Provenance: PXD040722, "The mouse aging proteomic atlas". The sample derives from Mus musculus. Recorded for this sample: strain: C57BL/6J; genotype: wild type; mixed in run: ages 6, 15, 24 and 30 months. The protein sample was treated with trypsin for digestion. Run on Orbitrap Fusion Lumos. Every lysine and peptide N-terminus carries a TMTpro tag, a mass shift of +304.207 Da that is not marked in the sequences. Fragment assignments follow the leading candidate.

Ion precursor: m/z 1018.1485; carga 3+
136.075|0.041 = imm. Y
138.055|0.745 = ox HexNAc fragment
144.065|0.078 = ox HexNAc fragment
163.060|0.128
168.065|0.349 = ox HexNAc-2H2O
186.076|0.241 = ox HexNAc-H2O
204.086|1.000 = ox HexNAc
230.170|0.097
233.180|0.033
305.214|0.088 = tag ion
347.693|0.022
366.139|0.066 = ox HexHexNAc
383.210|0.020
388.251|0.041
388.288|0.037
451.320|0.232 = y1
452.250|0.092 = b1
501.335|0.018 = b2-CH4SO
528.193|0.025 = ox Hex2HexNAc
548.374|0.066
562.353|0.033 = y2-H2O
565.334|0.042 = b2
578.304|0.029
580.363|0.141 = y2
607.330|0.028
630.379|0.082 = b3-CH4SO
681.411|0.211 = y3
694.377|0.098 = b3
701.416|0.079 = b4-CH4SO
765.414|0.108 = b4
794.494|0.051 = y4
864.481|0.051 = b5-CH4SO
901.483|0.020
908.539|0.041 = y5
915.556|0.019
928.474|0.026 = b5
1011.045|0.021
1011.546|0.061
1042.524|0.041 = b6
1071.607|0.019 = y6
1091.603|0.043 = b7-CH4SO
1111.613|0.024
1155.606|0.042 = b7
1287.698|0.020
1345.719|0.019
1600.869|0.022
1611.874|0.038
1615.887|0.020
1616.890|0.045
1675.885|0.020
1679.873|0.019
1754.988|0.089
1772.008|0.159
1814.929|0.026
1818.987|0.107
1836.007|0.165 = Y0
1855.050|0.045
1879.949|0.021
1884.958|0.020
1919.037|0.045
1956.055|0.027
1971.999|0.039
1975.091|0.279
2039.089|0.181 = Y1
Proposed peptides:
- M(+15.99)LEAYN(+1216.42)LTEK: 0.90
Modifications: oxidation on M1 and an N-glycan of composition HexNAc2Hex5 on N6
Theoretical neutral mass: 3051.4224 Da
Precursor error: +0.4 ppm
Protein match: Collagen alpha-1(XII) chain (Col12a1, Q60847)
Position in protein: 2525-2534
Neutral mass: 3051.424 Da
Residues the ladder does not order: none